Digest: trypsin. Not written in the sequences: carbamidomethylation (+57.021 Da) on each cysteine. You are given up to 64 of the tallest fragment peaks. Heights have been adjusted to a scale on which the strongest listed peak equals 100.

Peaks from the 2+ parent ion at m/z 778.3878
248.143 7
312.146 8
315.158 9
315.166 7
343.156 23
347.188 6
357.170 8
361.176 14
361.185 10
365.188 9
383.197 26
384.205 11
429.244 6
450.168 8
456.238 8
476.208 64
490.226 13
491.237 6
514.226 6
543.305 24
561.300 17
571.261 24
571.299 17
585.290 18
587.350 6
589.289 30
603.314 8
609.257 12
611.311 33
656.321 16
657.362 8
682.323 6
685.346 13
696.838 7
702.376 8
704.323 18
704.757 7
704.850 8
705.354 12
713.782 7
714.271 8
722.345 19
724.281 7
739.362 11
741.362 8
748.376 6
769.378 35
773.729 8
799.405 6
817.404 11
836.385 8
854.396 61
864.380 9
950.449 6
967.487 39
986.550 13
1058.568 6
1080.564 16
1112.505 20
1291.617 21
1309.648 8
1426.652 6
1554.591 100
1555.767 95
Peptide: FVNDLLDQDIHNL
Confidence: almost certain
Lower-ranked matches: none in contention
Modified residues: none
Chemical formula: C69H106N18O23
Backbone bonds with an ion: 9 of 12
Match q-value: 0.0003
Specificity: one end was not made by the enzyme
Order not fixed by the main ion series: D9-I10, H11-L13
Fragment assignments: 343.156 = internal-NDL, 361.185 = b3, 383.197 = y3, 476.208 = b4, 561.300 = a5, 589.289 = b5, 611.311 = y5, 685.346 = b6-NH3, 702.376 = b6, 704.323 = b12-NH3++, 704.850 = y12++, 705.354 = y12++ iso1, 722.345 = y6-NH3, 739.362 = y6, 769.378 = prec-H2O++, 799.405 = b7-H2O, 817.404 = b7, 836.385 = y7-H2O, 854.396 = y7, 950.449 = y8-NH3, 967.487 = y8, 1080.564 = y9, 1291.617 = y11-H2O, 1309.648 = y11, 1555.767 = prec